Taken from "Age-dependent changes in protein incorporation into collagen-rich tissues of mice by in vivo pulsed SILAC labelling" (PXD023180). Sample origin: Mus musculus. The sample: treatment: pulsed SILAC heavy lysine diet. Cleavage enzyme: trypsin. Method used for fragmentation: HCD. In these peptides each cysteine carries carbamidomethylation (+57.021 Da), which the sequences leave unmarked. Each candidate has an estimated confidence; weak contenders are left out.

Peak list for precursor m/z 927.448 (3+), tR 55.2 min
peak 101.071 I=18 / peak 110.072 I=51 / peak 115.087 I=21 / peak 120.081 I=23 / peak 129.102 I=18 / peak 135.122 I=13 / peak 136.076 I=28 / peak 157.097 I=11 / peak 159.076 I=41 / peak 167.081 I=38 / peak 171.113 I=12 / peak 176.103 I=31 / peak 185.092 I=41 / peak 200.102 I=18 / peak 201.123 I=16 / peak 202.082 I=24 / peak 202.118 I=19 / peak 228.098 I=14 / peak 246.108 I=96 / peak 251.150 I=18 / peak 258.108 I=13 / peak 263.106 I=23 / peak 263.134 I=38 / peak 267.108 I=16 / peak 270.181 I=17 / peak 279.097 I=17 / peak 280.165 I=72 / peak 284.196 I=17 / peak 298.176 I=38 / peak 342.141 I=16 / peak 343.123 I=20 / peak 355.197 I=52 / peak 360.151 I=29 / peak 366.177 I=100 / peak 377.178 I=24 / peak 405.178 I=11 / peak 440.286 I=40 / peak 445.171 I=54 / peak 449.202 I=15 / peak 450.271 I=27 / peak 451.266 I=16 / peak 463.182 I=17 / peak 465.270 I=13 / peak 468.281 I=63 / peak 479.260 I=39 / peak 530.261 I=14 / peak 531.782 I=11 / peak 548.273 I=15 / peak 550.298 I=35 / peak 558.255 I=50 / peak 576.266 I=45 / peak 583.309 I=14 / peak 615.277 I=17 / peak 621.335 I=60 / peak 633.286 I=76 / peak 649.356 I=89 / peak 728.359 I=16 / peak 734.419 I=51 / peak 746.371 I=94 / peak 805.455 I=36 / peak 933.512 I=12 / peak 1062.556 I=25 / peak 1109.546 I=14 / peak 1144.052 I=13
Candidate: VEHIAALAQELNELDYHEAASVNSR(cit) - 0.90
Explained intensity: 39%; Backbone bonds with an ion: 12 of 24; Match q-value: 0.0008; From protein: Alpha-actinin-3 (Actn3, O88990); Taxon: Mus musculus; Precursor neutral mass: 2779.322 Da
Peak labels:
176.103 y1
263.134 y2
377.178 y3
366.177 b3
479.260 b4
550.298 b5
621.335 b6
734.419 b7
805.455 b8
933.512 b9
1062.556 b10
531.782 b10(2+)
1109.546 b20(2+)
159.076 y1-NH3
246.108 y2-NH3
360.151 y3-NH3
1144.052 b21-H2O(2+)
201.123 a2
451.266 a4
101.071 imm Q
110.072 imm H
136.076 imm Y